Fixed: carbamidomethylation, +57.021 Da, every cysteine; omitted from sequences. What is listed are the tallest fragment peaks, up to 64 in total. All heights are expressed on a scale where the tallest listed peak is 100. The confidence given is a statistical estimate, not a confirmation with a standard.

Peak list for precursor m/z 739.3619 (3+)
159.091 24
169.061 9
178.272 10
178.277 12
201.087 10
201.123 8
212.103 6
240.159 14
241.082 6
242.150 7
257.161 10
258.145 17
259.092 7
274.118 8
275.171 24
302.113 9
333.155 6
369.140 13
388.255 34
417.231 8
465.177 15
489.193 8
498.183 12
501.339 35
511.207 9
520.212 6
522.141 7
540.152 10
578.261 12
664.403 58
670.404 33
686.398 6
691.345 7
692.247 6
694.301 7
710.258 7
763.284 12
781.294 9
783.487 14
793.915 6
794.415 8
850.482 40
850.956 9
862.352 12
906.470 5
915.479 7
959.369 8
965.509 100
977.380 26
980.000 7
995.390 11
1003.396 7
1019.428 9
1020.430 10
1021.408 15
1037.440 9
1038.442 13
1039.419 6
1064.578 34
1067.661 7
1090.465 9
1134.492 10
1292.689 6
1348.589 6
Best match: no confident match

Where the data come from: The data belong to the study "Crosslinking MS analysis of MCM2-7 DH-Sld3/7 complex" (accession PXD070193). This one is from Saccharomyces cerevisiae. Sample details: run type: fraction series; material: purified MCM2-7 double hexamer-Sld3/Sld7 protein complex; treatment: BS3 crosslinking; dose: 5 mM BS3; extract: tryptic peptides, size exclusion enriched crosslinked peptides; fraction: SEC fraction 7. Digested with trypsin. Instrument for these spectra: Orbitrap Fusion Lumos.